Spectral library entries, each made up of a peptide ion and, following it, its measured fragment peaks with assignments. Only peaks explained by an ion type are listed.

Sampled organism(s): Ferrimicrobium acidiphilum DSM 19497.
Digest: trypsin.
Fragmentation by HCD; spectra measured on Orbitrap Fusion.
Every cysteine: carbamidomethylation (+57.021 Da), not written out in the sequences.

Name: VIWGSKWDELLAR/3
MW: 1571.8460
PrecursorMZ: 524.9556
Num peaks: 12
159.091 12 imm. W
185.164 37 a2
213.159 12 b2
559.304 8 y9^2
559.805 8 y9^2 13C
587.813 26 y10^2
672.347 12 y11-NH3^2
672.845 14 y11-NH3^2 13C
680.855 100 y11^2
716.395 12 y6
737.395 7 y12^2
902.476 25 y7
Match probability: 99%

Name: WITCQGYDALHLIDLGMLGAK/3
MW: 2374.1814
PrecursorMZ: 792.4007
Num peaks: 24
159.091 7 imm. W
262.086 3 int TC
272.176 39 a2
300.170 10 b2
576.321 5 y6
584.332 5 y11^2
632.351 10 y12-NH3^2
676.385 4 y13^2
689.401 9 y7
786.403 7 p-H2O^3
786.729 19 p-NH3^3
804.431 7 y8
843.946 18 y16^2
898.973 5 y17-H2O^2
899.467 11 y17-NH3^2
907.980 12 y17^2
917.515 10 y9
987.993 16 y18^2
1029.512 7 y19-H2O^2
1030.587 12 y10
1038.518 100 y19^2
1095.052 12 y20^2
1167.656 11 y11
1280.736 4 y12
Match probability: 99%

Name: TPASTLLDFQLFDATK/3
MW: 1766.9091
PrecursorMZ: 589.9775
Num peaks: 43
147.112 4 y1
171.112 4 a2
199.107 4 b2
229.118 5 int LD
235.107 10 int DF-CO
248.160 6 y2
256.129 2 int PAS
263.102 8 int DF
276.134 10 int FQ
319.198 10 y3
334.141 2 int FDA
339.167 3 b4-H2O
347.691 2 y6^2
357.175 4 b4
376.184 4 int LDF
402.715 8 y7-H2O^2
434.225 16 y4
440.215 9 b5-H2O
458.225 9 b5
470.259 3 int PASTL
476.743 7 y8-NH3^2
485.256 5 y8^2
543.314 7 a6
553.300 20 b6-H2O
571.309 27 b6
581.294 69 y5
583.348 3 int PASTLL
656.398 4 a7
666.380 8 b7-H2O
684.395 14 b7
694.379 96 y6
781.411 9 b8-H2O
799.422 100 b8
804.430 6 y7-H2O
805.412 31 y7-NH3
822.438 26 y7
928.484 4 b9-H2O
946.494 12 b9
969.509 10 y8
1056.533 4 b10-H2O
1067.503 5 y9-NH3
1074.550 12 b10
1084.536 14 y9
Match probability: 98%

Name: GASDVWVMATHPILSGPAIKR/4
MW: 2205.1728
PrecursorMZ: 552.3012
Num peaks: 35
159.092 18 imm. W
175.120 5 y1
203.068 4 int SD
216.098 4 b3
258.160 26 int VW-CO
286.155 15 int VW
292.699 6 y5^2
302.133 8 int SDV
313.113 6 b4-H2O
331.126 14 b4
402.199 6 a5
412.181 7 b5-H2O
430.195 11 b5
454.273 6 y13^3
488.218 9 int SDVW
497.956 14 y14^3
526.337 11 y10^2
526.837 13 y10^2 13C
530.977 16 y15^3
531.312 18 y15^3 13C
547.800 8 p-H2O^4
548.051 7 p-NH3^4
584.396 8 y5
593.003 12 y16^3
594.863 11 y11^2
641.414 8 y6
645.392 9 y12^2
680.910 39 y13^2
728.442 19 y7
746.429 100 y14^2
795.964 48 y15^2
841.526 14 y8
889.003 21 y16^2
889.505 40 y16^2 13C
1051.662 31 y10
Match probability: 99%